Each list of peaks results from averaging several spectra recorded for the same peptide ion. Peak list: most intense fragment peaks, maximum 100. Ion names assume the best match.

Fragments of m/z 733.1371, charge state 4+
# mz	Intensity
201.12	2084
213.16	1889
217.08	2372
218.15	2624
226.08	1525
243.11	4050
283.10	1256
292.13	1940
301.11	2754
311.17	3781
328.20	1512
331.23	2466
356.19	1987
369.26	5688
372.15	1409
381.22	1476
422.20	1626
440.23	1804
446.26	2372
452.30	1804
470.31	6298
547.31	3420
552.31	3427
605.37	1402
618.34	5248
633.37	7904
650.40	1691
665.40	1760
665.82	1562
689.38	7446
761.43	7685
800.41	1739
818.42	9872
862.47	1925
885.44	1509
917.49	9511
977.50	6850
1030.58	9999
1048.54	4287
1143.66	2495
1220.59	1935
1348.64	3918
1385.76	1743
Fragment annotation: 201.12 [y2-NH3], 213.16 [int LV], 217.08 [int TD], 218.15 [y2], 243.11 [int NQ], 292.13 [int YQ], 301.11 [int N(+0.98)GQ], 311.17 [int PVN], 331.23 [y3], 356.19 [int NQI], 369.26 [b3], 372.15 [int AN(+0.98)GQ], 381.22 [b6 2+], 446.26 [y4], 452.30 [b4-H2O], 470.31 [b4], 547.31 [y5], 552.31 [int PVNQI], 605.37 [a5], 618.34 [y6], 633.37 [b5], 665.40 [int PVNQIL], 665.82 [b12-H2O 2+], 689.38 [y7], 761.43 [b6], 800.41 [y8-H2O], 818.42 [y8], 862.47 [b7], 917.49 [y9], 977.50 [b8], 1030.58 [y10], 1048.54 [b9], 1143.66 [y11], 1220.59 [b11], 1348.64 [b12], 1385.76 [y13]
Proposed peptides:
#1 RLVTYQTDAN(+0.98)GQPVNQILVEAATDIAK	99%
Formula: C127H209N35O44
Monoisotopic mass: 2928.5193 Da
Intensity explained: 93%
Backbone bonds with an ion: 20 of 26
Source protein: Succinate--CoA ligase [ADP-forming] subunit beta (sucC, P0A836)
Residues: 80-106
Taxon: Escherichia coli
Residues the ladder does not order: R1-V3, N10-G11, P13-V14, N15-Q16, A26-K27

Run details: The specimen is from Escherichia coli. MS/MS fragmentation: HCD.